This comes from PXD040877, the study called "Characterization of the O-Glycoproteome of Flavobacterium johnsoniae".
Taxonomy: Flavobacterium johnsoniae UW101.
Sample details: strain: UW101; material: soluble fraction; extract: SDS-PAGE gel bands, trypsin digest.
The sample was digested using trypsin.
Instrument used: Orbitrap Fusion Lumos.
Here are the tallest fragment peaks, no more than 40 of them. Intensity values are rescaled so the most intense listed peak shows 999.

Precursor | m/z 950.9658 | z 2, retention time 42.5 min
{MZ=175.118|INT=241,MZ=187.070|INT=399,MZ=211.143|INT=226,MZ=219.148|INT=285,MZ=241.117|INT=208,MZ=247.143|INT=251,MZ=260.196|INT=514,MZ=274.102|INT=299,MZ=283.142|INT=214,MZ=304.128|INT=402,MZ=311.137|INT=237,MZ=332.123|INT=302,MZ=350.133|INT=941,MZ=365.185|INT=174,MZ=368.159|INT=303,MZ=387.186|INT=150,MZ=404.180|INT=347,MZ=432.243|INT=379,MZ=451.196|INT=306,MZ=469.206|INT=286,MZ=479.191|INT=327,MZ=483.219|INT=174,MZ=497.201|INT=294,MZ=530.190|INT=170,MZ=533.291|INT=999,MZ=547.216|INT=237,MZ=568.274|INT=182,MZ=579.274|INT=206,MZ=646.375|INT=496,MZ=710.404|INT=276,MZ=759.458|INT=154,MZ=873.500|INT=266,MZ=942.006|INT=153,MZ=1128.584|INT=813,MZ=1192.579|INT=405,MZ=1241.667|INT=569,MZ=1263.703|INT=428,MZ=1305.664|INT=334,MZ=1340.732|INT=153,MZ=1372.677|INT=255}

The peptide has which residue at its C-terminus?
K, that is, lysine.

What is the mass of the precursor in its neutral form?
Computed: 1899.917 Da. Method: (m/z − 1.00728) × 2.

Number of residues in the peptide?
It contains 17 residues.

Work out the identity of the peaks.
260.20 -> y2 | 432.24 -> y4 | 533.29 -> y5 | 646.38 -> y6 | 759.46 -> y7 | 873.50 -> y8 | 1192.58 -> y11 | 1305.66 -> y12 | 187.07 -> b2 | 350.13 -> b3 | 497.20 -> b4 | 1128.58 -> y11-CH4SO | 1241.67 -> y12-CH4SO | 1340.73 -> y13-CH4SO | 332.12 -> b3-H2O | 479.19 -> b4-H2O | 469.21 -> a4 | 219.15 -> internal FV-CO | 247.14 -> internal FV | 274.10 -> internal TGD | 283.14 -> internal YF-CO | 311.14 -> internal YF | 368.16 -> internal GYF | 387.19 -> internal ITGD

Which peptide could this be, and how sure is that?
{"EGYFVIGM(ox)DNLITGDLK": 0.99}

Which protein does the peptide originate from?
UDP-glucuronate decarboxylase (Fjoh_1037, A5FL45), residues 24 to 40.

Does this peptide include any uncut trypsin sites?
None were missed.

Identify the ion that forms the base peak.
That peak, m/z 533.291, is y5: the last 5 residues (TGDLK), charge 1+.

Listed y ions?
y2, y4, y5, y6, y7, y8, y11 and y12.